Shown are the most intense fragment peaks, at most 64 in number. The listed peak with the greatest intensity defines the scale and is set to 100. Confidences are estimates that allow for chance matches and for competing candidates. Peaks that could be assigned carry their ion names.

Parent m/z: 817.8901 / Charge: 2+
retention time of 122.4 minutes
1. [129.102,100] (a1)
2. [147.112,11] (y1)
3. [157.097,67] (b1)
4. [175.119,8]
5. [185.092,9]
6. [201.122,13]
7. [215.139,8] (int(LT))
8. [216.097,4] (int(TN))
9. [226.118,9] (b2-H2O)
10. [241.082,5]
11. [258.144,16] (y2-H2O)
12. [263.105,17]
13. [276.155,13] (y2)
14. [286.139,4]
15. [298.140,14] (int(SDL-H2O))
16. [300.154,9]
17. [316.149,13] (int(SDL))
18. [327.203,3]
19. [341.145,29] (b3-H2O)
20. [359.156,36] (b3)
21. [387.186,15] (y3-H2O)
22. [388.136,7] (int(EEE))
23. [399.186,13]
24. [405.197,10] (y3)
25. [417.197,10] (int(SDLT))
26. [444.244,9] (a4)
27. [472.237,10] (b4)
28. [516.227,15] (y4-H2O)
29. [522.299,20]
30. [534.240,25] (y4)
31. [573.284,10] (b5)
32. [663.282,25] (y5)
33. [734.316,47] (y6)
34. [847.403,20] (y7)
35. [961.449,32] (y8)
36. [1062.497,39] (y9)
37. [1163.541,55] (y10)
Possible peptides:
1) [Carbamyl]-ISDLTTNLAEEEEK (confidence 0.90)
Calculated monoisotopic mass: 1633.7683 Da; Backbone bonds with an ion: 12 of 13; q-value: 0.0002; Protein's organism: Homo sapiens

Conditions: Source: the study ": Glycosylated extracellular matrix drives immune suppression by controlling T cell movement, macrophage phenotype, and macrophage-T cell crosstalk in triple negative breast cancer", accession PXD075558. This one is from Homo sapiens. The protease here was trypsin. Instrument = Q Exactive.